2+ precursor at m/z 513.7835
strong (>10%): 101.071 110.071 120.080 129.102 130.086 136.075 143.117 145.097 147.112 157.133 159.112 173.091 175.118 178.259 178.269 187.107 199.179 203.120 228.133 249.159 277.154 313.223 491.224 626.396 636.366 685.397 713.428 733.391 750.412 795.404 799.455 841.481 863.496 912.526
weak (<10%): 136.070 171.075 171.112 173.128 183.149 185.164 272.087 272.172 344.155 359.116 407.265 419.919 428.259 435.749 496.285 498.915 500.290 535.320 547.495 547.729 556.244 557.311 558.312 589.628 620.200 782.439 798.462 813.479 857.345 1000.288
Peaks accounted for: 101.07 = immonium Q | 120.08 = immonium F | 129.10 = y1-H2O | 130.09 = y1-NH3 | 136.08 = immonium Y | 147.11 = y1 | 249.16 = a2 | 277.15 = b2 | 344.16 = int(NTQ) | 407.27 = y3 | 491.22 = int(NTQF) | 535.32 = y4 | 636.37 = y5 | 733.39 = y6-NH3 | 750.41 = y6 | 863.50 = y7
Candidate: YLNTQFIK
Confidence in the match: very high, 99%
Modifications: none
Chemical formula: C49H75N11O13
Monoisotopic mass: 1025.5546 Da
Mass error: -2.1 ppm
Share of listed intensity explained: 43%
Protein: Cullin-2 (CUL2, A0A2I3NDQ8)
Precursor neutral mass: 1025.552 Da
Order not fixed by the main ion series: F6-I7

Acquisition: Experimental condition: organism: Papio (baboon). Cleavage enzyme: trypsin. Instrument = Orbitrap Fusion Lumos; fragmentation = HCD.